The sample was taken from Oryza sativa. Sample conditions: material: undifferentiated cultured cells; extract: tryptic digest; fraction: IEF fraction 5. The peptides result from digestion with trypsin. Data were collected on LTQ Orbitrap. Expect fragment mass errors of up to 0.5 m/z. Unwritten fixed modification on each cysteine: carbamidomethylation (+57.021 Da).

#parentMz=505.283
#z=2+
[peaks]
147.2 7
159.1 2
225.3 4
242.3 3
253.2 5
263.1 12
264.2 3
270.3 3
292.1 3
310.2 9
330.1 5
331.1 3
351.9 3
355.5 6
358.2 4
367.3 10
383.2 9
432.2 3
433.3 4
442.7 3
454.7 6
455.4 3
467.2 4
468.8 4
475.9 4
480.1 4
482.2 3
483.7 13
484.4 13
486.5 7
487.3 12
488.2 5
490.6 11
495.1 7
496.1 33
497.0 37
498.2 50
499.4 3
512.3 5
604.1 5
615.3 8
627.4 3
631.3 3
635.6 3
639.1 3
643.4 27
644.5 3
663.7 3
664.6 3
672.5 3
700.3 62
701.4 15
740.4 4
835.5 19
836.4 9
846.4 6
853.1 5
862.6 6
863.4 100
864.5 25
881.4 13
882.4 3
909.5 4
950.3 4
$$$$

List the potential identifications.
RLLEMGYK [0.99]

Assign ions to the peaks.
147.2 -> y1+, 242.3 -> a2+, 253.2 -> b2-NH3+, 270.3 -> b2+, 292.1 -> y2-H2O+, 310.2 -> y2+, 367.3 -> y3+, 383.2 -> b3+, 484.4 -> a4+, 496.1 -> precursor-H2O++, 498.2 -> y4+, 499.4 -> y4+ 13C, 512.3 -> b4+, 627.4 -> y5+, 643.4 -> b5+, 644.5 -> b5+ 13C, 700.3 -> b6+, 701.4 -> b6+ 13C, 740.4 -> y6+, 835.5 -> y7-H2O+ or a7+, 846.4 -> b7-NH3+, 863.4 -> b7+, 864.5 -> b7+ 13C

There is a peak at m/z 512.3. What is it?
The peak at m/z 512.3 is the ion b4+, which here means the first 4 residues (RLLE), charge 1+.

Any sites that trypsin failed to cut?
1 missed: after R1.

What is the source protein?
sulfate adenylyltransferase (LOC_Os03g53230, Q84MN8), residues 279 to 286 (other genes whose proteins hold it: 1).